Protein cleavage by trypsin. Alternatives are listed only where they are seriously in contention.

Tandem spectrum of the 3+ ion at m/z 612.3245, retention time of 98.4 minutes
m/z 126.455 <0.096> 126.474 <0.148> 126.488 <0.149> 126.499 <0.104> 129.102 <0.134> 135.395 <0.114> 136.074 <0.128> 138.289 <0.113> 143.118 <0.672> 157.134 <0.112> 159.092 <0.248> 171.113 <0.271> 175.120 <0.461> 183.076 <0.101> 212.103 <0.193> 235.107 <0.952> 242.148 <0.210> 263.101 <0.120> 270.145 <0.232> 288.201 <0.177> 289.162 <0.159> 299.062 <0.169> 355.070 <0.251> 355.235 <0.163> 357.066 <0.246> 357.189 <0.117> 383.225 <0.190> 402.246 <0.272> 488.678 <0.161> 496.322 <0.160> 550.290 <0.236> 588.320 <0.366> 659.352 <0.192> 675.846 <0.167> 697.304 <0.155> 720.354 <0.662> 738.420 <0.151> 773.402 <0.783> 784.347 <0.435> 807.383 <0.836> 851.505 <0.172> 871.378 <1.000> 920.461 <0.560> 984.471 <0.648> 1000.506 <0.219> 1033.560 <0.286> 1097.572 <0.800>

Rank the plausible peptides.
GLANPTALLLSSM[Oxidation]MMLR 0.90 / GLANPTALLLSSMM[Oxidation]MLR 0.05

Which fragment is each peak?
- y7, 871.378
- y7-CH4SO, 807.383
- y9, 1097.572
- a2, 143.118
- y6-CH4SO, 720.354
- y8, 984.471
- y1, 175.120
- y6, 784.347
- y9-CH4SO, 1033.560
- b2, 171.113
- y4, 550.290
- internal-PTA, 270.145
- b3, 242.148
- y2, 288.201
- b9, 851.505
- b8, 738.420

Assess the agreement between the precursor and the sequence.
Error in ppm: +0.1 (calculated m/z 612.3244).